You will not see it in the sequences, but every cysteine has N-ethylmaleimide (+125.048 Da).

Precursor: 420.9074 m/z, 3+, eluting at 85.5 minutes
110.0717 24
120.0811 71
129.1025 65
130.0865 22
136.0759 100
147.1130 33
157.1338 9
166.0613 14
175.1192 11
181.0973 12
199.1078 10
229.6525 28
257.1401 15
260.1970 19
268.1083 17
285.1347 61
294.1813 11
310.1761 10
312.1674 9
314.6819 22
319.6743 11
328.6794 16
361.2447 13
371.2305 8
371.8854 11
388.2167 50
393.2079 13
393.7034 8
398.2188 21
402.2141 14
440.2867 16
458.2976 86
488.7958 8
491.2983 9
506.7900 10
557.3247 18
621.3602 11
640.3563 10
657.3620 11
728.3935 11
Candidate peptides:
- FHINKYPTLK (firm, 99%)
Mods: none | Elemental formula: C61H93N15O14 | Theoretical neutral mass: 1259.7026 Da | Precursor mass error: -1.8 ppm | Intensity explained: 76% | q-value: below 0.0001 | Source protein: Endoplasmic reticulum protein 44, isoform A (ERp44, Q95TL8) | Protein positions: 106-115 | Protein's organism: Drosophila melanogaster | Precursor neutral mass: 1259.700 Da
Peaks accounted for:
110.0717 imm H
120.0811 imm F
129.1025 y1-18
130.0865 y1-17
136.0759 imm Y
147.1130 y1
181.0973 int(PT-18)
199.1078 int(PT)
229.6525 y4^2+
257.1401 a2
260.1970 y2
285.1347 b2
312.1674 b5-17^2+
361.2447 y3
371.8854 y9^3+
393.2079 b6-18^2+
393.7034 b6-17^2+
398.2188 b3
402.2141 b6^2+
440.2867 y4-18
458.2976 y4
488.7958 y8^2+
557.3247 y9^2+
621.3602 y5
640.3563 b5

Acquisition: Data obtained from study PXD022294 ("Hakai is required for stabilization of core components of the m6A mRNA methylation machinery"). Sample species: Drosophila melanogaster. The sample: strain: S2R+; material: cells; genotype: control knockdown (lacZ dsRNA). Proteins were proteolysed with trypsin. The mass spectrometer used was Q Exactive Plus, with HCD as the fragmentation method.